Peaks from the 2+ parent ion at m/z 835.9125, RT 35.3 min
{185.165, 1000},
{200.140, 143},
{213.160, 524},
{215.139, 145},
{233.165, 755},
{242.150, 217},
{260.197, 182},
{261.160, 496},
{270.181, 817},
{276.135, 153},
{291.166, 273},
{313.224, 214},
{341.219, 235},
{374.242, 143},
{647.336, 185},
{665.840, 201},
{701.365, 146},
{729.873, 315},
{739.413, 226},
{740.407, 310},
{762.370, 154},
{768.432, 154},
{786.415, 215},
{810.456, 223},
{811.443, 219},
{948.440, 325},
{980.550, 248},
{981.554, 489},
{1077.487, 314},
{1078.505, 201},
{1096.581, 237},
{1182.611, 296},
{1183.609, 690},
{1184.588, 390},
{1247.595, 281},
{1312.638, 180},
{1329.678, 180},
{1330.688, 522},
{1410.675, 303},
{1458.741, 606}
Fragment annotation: 291.166 y3 +SGK; 647.336 y6 +NEI; 762.370 y7 +D; 948.440 y8 +W; 1077.487 y9 +E; 1247.595 y11 +GI; 1410.675 y12 +Y; 261.160 b2 +IF; 233.165 a2
Candidate peptides:
  IFYGIEWDNEISGK (0.99)
PTMs: none; Molecular formula: C78H111N17O24; Mass error: +7.0 ppm; Share of listed intensity explained: 24%; Cleavages seen: 7 of 13; Precursor neutral mass: 1669.810 Da

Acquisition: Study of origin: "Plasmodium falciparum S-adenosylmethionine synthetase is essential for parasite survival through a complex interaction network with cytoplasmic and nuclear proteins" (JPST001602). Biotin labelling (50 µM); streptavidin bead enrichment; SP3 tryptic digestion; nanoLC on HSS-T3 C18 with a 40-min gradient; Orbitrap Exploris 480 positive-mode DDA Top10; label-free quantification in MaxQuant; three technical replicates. The proteins underwent trypsin digestion. Fragmented by HCD.